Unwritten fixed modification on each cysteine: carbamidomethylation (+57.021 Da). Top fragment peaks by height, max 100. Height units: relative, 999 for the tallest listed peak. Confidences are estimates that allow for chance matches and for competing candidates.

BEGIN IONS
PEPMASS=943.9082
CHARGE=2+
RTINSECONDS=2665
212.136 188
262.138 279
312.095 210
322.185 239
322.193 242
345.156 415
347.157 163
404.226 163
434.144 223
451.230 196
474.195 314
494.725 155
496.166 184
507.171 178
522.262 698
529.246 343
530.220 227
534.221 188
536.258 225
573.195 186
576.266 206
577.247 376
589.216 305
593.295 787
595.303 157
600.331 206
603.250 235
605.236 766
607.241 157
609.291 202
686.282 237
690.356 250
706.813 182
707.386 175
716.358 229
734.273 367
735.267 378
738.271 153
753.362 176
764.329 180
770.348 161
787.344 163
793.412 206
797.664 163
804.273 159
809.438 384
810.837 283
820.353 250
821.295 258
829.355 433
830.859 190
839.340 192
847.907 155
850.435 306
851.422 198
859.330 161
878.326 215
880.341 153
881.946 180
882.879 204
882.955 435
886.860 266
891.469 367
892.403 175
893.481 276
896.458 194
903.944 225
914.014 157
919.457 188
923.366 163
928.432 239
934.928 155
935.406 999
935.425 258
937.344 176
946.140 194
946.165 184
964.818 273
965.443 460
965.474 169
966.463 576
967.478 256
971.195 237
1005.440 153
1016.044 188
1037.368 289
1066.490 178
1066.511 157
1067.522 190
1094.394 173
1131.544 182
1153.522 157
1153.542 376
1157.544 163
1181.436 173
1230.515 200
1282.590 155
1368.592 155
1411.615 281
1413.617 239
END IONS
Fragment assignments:
mz,ion
322.185,y2 +FR
451.230,y3 +E
522.262,y4 +A
593.295,y5 +A
793.412,y7 +SL
850.435,y8 +G
965.474,y9 +N[Deamidated]
1066.511,y10 +T
1153.542,y11 +S
1282.590,y12 +E
1411.615,y13 +E
345.156,b3 +VMN
605.236,b5 +ME
734.273,b6 +E
821.295,b7 +S
1037.368,b9 +TN[Deamidated]
1094.394,b10 +G
1181.436,b11 +S
576.266,y5-NH3
820.353,y15-NH3^2+
804.273,b7-NH3
935.406,parent-NH3^2+
1067.522,y10 isotope
Proposed sequence: VMNMEESTN[Deamidated]GSLAAEFR, very likely
Precursor error: -8.9 ppm | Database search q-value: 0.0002 | Neutral mass: 1885.802 Da | Stretches of unproven order: V1-N3, F16-R17

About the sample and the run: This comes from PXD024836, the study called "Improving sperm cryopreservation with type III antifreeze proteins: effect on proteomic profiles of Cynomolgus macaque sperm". Conditions of this sample: organism: Macaca fascicularis; material: sperm. The sample was digested using trypsin. The experiment used timsTOF Pro as its mass spectrometer.